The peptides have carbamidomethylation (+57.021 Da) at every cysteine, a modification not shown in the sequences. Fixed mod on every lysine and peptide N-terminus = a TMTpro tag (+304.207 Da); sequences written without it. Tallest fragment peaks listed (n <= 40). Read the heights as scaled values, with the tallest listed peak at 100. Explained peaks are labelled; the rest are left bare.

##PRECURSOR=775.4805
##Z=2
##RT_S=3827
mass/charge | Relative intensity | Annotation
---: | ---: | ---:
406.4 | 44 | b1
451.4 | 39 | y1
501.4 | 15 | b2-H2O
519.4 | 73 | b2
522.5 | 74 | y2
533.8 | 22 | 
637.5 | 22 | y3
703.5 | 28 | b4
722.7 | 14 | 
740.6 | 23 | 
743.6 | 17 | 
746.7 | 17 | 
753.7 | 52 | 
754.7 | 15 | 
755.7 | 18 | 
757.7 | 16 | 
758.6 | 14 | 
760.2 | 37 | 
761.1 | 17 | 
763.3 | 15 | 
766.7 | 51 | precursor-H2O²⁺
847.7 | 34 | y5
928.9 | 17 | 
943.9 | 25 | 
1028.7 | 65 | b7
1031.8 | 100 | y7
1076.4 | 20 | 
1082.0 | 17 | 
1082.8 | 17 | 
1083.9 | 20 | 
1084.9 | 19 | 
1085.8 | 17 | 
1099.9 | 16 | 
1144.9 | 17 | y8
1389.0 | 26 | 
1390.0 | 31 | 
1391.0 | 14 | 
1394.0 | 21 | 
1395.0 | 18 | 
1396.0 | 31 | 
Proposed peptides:
* TLPSPIDAK, probability 0.99
Modifications: only the fixed ones
Calculated monoisotopic mass: 1548.9372 Da
Mass error: +5.9 ppm
Share of listed intensity explained: 49%
Cleavages seen: 6 of 8
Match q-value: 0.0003
Protein match: DNA-binding protein RFX7 (RFX7, Q2KHR2)
Residues: 296-304

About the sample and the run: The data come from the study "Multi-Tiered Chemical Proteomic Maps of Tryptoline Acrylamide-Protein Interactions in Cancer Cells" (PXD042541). The sample was obtained from Homo sapiens. Human cancer cells treated with alkynylated stereoprobes; labelled proteins enriched and analysed by multiplexed chemoproteomic LC-MS/MS on Orbitrap Fusion/Eclipse. Conditions of this sample: strain: Ramos; material: cells. The digest was prepared with trypsin. Note that fragmentation was by CID. Fragment m/z values are accurate only to about 0.5.